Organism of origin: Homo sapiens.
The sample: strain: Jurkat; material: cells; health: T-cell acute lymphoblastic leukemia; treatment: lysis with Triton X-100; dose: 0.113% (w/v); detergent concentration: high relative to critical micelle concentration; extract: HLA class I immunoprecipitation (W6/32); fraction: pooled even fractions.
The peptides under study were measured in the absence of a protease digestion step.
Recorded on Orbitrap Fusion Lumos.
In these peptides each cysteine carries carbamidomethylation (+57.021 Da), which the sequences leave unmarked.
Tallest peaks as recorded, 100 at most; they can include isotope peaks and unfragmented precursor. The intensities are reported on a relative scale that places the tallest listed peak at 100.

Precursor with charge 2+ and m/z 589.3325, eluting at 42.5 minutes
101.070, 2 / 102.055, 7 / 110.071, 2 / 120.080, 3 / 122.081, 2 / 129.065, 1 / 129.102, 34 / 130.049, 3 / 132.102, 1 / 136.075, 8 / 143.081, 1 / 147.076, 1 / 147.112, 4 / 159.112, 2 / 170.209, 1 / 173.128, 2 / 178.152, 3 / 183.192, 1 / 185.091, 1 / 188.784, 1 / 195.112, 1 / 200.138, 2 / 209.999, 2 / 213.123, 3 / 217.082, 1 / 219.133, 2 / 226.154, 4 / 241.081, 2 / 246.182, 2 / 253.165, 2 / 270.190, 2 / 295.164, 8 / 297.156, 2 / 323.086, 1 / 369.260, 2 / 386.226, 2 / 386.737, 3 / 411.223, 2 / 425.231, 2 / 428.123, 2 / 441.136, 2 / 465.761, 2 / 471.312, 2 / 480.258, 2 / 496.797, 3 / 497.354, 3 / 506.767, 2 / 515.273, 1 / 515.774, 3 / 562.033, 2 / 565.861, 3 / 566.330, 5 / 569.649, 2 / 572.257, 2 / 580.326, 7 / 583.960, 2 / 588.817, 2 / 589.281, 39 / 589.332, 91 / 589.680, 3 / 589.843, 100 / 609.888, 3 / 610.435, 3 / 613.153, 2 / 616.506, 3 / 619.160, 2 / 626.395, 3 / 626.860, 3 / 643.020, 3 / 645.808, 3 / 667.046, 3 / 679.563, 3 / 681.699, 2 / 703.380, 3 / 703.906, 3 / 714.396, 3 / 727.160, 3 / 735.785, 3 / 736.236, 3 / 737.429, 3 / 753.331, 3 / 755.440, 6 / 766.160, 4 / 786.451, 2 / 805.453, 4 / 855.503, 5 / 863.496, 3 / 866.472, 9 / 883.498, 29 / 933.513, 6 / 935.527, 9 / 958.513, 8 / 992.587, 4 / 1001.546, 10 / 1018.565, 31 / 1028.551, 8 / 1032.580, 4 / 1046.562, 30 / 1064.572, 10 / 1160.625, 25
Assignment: IRVKEEQYL (0.99)
Modifications: none | Calculated mass: 1176.6503 Da | Error: +0.1 ppm | Intensity explained: 40% | Bond coverage: 8 of 8 | Taxon: Homo sapiens | Neutral mass: 1176.650 Da
Peak labels: prec²⁺ at 589.332 | a8 at 1018.565 | b8 at 1046.562 | b7 at 883.498 | y8 at 1064.572 | b7-NH3 at 866.472 | imm(Y) at 136.075 | b8-H2O at 1028.551 | y2 at 295.164 | imm(E) at 102.055 | prec-H2O²⁺ at 580.326 | b6 at 755.440 | a7 at 855.503 | b4 at 497.354 | b6-H2O at 737.429 | b5 at 626.395 | b2 at 270.190 | b3 at 369.260 | b2-NH3 at 253.165 | imm(Q) at 101.070 | b8-NH3²⁺ at 515.273 | y1 at 132.102